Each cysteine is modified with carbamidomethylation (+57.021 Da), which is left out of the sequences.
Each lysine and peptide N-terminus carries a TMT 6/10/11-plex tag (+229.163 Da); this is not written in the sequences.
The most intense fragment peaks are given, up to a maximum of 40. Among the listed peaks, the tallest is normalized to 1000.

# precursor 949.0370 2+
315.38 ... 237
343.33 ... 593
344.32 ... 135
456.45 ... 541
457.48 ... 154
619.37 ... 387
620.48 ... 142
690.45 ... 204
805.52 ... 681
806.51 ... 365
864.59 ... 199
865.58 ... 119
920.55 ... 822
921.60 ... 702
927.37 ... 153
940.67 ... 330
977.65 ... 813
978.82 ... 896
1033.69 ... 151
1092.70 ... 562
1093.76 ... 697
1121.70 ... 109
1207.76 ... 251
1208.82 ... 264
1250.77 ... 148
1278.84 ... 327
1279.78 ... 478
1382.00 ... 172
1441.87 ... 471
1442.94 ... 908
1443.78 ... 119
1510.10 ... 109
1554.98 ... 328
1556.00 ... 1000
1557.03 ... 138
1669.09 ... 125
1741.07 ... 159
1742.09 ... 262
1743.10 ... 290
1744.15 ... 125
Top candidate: IIYADDLSFLQTLR
Confidence: 99%
Modified residues: only the fixed ones
Formula: C85[13C]4H142N19[15N]O25
Calculated monoisotopic mass: 1896.0560 Da
Precursor error: +1.8 ppm
Intensity explained: 51%
Bond coverage: 7 of 13
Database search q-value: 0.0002
Measured neutral mass: 1896.059 Da
Residues the ladder does not order: S8-R14
Assignments:
315.38 ... 237 <a1>
343.33 ... 593 <b1>
344.32 ... 135 <unknown>
456.45 ... 541 <b2>
457.48 ... 154 <b2+i>
619.37 ... 387 <b3>
620.48 ... 142 <b3+i>
690.45 ... 204 <b4>
805.52 ... 681 <b5>
806.51 ... 365 <b5+i>
864.59 ... 199 <y7>
865.58 ... 119 <y7+i>
920.55 ... 822 <b6>
921.60 ... 702 <unknown>
927.37 ... 153 <unknown>
940.67 ... 330 <unknown>
977.65 ... 813 <y8>
978.82 ... 896 <unknown>
1033.69 ... 151 <b7>
1092.70 ... 562 <y9>
1093.76 ... 697 <unknown>
1121.70 ... 109 <unknown>
1207.76 ... 251 <y10>
1208.82 ... 264 <unknown>
1250.77 ... 148 <b9-17>
1278.84 ... 327 <y11>
1279.78 ... 478 <unknown>
1382.00 ... 172 <unknown>
1441.87 ... 471 <y12>
1442.94 ... 908 <unknown>
1443.78 ... 119 <unknown>
1510.10 ... 109 <unknown>
1554.98 ... 328 <y13>
1556.00 ... 1000 <unknown>
1557.03 ... 138 <unknown>
1669.09 ... 125 <unknown>
1741.07 ... 159 <unknown>
1742.09 ... 262 <unknown>
1743.10 ... 290 <unknown>
1744.15 ... 125 <unknown>

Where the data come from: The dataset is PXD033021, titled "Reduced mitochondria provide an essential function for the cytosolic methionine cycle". The biological material was derived from Paratrimastix pyriformis. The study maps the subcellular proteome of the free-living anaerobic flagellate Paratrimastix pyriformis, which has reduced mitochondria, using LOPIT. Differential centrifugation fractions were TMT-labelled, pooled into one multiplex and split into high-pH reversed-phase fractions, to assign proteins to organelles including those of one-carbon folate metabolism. Recorded for this sample: material: cells; tmt channels: differential centrifugation subcellular fractions (LOPIT). Digestion of the proteins employed trypsin. Mass spectrometer Orbitrap Fusion, fragmentation CID. The fragment scans are low resolution (about ±0.5 m/z).